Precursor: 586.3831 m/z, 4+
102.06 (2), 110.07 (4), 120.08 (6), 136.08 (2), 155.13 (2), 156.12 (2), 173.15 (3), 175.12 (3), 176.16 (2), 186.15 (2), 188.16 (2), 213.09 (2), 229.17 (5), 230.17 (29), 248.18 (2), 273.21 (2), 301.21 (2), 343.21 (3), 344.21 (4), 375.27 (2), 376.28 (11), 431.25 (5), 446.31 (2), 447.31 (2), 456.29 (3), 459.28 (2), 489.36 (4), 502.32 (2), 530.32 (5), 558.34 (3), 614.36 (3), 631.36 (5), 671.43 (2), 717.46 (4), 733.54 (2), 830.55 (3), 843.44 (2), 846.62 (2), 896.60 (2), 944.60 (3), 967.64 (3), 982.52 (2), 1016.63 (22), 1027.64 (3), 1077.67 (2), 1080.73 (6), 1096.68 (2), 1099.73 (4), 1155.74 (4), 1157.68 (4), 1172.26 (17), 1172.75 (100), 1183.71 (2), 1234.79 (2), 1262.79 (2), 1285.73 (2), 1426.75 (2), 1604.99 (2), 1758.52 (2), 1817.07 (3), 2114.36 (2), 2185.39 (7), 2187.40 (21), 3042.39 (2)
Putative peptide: (tmt)-AASVIAK(tmt)YPHK(tmt)IK(tmt)
Probability: 90%
Not ruled out: none found
Mods: a TMT 6/10/11-plex tag on the N-terminus, a TMT 6/10/11-plex tag on K7, a TMT 6/10/11-plex tag on K11 and a TMT 6/10/11-plex tag on K13 | Monoisotopic mass: 2341.5021 Da | Error: +0.5 ppm | Backbone bonds with an ion: 9 of 12 | Protein's organism: Homo sapiens | Order taken from the database: A2-S3, A6-K7, P9-H10
Fragment ions: 110.07 = imm. H, 136.08 = imm. Y, 230.17 = cleaved tag, 273.21 = a1, 301.21 = b1, 376.28 = y1, 459.28 = b3, 489.36 = y2, 558.34 = b4, 671.43 = b5, 846.62 = y3, 1080.73 = y5, 1099.73 = b7, 1234.79 = a8, 1262.79 = b8

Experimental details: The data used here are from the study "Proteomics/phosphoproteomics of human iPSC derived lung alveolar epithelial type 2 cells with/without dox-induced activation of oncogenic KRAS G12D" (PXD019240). Species of origin: Homo sapiens. Experimental condition: strain: iPSC line with NKX2-1 GFP and SFTPC tdTomato reporters; material: iPSC-derived alveolar epithelial type 2 cells; genotype: doxycycline-inducible KRAS G12D in AAVS1; extract: whole proteome; tmt mix: doxycycline vs vehicle. Digestion: trypsin. Source instrument: Q Exactive HF-X. Note that fragments of known charge are reported as if singly charged.